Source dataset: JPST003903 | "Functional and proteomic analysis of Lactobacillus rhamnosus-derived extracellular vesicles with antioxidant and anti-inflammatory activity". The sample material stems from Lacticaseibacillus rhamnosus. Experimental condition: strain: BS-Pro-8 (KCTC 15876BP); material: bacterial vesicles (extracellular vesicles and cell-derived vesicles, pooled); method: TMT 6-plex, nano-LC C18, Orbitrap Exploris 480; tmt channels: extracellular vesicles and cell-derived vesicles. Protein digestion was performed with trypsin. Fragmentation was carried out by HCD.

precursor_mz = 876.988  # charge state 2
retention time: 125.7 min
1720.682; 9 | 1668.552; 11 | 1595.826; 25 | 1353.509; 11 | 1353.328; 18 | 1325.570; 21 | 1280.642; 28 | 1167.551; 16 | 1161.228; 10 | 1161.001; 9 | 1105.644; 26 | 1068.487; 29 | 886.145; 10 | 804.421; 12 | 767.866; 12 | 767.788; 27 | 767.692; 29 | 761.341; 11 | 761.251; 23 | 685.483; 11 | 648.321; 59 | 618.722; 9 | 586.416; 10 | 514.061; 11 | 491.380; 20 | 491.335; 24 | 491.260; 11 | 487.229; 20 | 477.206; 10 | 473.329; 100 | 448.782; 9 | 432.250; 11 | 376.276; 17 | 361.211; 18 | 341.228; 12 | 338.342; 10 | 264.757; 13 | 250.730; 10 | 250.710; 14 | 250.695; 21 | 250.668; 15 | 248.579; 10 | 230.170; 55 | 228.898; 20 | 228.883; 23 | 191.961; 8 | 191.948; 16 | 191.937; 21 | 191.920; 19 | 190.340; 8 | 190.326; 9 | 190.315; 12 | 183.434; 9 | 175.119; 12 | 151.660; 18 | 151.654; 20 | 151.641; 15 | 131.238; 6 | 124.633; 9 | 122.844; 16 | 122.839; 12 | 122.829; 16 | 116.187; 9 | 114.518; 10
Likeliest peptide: [TMT6plex]-MATDGTFDVLPK[TMT6plex] (99%)
Formula: C73[13C]8H131N15[15N]2O23S | Explained intensity: 34% | Bond coverage: 7 of 11 | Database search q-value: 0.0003 | Organism: Lacticaseibacillus rhamnosus | Order not fixed by the main ion series: T3-D4, G5-D8
Explained peaks:
  230.170 tag ion
  361.211 b1+
  376.276 y1+
  432.250 b2+
  473.329 y2+
  586.416 y3+
  648.321 b4+
  685.483 y4+
  1068.487 b8+
  1105.644 y8+
  1167.551 b9+
  1280.642 b10+